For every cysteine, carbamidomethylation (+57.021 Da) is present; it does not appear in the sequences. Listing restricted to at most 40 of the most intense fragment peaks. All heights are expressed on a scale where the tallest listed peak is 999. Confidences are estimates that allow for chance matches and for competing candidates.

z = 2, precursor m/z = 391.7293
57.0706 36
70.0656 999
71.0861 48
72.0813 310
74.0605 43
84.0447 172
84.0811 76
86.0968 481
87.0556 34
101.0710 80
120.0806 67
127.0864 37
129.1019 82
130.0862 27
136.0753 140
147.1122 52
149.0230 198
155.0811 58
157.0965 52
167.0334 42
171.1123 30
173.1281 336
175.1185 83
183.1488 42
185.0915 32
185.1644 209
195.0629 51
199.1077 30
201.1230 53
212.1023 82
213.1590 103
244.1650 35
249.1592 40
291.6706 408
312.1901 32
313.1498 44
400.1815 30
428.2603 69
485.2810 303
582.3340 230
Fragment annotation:
mz,ion
70.0656,imm P
86.0968,imm L/I
291.6706,y6++
173.1281,a2
72.0813,imm V
485.2810,y5
582.3340,y6
175.1185,y1
212.1023,internal PGG
428.2603,y4
155.0811,internal PG
201.1230,b2
127.0864,internal PG-CO
Sequences that fit: {"SIPGGPVR": "95%"}
Modifications: none
Molecular formula: C34H59N11O10
Calculated monoisotopic mass: 781.4446 Da
Bond coverage: 4 of 7
Peptide ends: one end was not made by the enzyme
Order not shown by the fragments: S1-I2, G5-V7

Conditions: Organisms in this study: Aedes aegypti and Dengue virus. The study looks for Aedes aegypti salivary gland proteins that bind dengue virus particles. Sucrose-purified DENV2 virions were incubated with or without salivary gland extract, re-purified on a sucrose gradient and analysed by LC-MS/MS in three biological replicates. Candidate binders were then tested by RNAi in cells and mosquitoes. The proteins underwent trypsin digestion.